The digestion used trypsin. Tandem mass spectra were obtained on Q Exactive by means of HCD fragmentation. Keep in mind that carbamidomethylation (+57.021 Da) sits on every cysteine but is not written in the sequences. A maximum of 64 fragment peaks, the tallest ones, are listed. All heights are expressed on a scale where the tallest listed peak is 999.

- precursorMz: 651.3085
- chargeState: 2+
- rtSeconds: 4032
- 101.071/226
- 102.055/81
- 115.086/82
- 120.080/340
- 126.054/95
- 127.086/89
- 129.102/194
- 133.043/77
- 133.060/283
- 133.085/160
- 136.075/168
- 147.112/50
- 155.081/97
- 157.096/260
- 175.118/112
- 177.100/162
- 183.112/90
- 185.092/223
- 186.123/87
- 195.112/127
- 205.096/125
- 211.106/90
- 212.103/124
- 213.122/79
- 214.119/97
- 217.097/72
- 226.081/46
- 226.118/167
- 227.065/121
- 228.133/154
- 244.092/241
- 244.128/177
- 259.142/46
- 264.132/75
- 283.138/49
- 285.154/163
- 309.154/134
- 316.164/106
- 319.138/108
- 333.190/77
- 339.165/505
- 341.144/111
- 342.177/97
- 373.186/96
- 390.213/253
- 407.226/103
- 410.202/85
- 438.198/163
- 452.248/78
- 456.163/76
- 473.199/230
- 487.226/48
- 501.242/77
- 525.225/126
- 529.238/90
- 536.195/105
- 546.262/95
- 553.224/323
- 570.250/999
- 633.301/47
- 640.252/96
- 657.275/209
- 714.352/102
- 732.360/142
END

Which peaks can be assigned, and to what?
101.071 [imm Q] | 102.055 [imm E] | 120.080 [imm F] | 133.060 [y1] | 177.100 [a2] | 205.096 [b2] | 214.119 [internal GGV] | 244.092 [y2-H2O] | 285.154 [internal GVQ] | 309.154 [internal PPN] | 319.138 [b4] | 341.144 [internal PNE] | 342.177 [internal GGVQ] | 438.198 [internal PPNE] | 456.163 [y4-NH3] | 473.199 [y4] | 529.238 [b6-NH3] | 546.262 [b6] | 553.224 [y5-NH3] | 570.250 [y5] | 640.252 [y6-NH3] | 657.275 [y6] | 714.352 [b8-H2O] | 732.360 [b8]

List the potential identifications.
GFGGVQVSPPNEN - 0.99